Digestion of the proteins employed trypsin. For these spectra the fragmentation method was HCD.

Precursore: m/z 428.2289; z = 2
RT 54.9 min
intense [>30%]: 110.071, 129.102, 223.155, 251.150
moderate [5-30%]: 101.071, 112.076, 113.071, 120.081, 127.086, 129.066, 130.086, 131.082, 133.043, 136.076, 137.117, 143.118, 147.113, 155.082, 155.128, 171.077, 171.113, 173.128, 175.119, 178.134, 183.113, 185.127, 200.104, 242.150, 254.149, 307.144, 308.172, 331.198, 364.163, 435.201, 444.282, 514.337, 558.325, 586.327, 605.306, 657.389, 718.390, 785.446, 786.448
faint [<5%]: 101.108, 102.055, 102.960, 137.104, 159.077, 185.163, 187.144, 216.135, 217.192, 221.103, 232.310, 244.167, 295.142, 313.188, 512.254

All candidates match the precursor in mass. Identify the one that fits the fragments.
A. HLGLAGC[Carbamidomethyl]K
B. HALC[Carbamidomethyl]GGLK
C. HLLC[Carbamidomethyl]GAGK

Option: A; peptide: HLGLAGC[Carbamidomethyl]K. Compare the matched b and y ions: 8 for A, 2 for B and 4 for C.

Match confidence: very high, 99%
Peak annotations:
imm K: 101.108
imm H: 110.071
y1-H2O: 129.102
y1-NH3: 130.086
imm C(cam): 133.043
y1: 147.113
a2: 223.155
GLA internal: 242.150
b2: 251.150
y2: 307.144
b3: 308.172
y3: 364.163
y4: 435.201
y6: 605.306
y7: 718.390